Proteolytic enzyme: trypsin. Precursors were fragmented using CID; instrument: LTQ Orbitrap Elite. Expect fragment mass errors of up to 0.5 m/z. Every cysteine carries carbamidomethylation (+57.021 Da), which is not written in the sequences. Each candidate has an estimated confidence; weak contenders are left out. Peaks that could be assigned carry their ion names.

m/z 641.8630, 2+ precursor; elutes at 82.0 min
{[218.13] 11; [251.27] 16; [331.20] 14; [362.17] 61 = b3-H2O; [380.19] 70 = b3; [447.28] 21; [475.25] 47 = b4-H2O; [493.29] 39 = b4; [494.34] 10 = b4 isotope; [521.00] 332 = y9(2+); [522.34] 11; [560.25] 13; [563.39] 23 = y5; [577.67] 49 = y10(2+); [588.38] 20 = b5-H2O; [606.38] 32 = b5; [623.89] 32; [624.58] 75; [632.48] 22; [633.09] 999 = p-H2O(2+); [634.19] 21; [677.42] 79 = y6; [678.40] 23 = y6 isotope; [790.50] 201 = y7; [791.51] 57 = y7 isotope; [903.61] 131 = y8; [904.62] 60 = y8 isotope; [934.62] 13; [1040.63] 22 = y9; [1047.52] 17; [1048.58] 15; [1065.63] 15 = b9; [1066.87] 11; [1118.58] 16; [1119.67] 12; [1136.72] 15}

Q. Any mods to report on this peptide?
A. No, there is none to report.

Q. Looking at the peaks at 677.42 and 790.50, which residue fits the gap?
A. Spacing 113.08 -> leucine or isoleucine (L/I), residue mass 113.08.

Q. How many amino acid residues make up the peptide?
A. It has 11 residues.

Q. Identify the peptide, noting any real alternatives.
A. ELHLLNTMLAK (very strong)

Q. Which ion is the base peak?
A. m/z 633.09 = p-H2O(2+); the whole peptide after loss of water.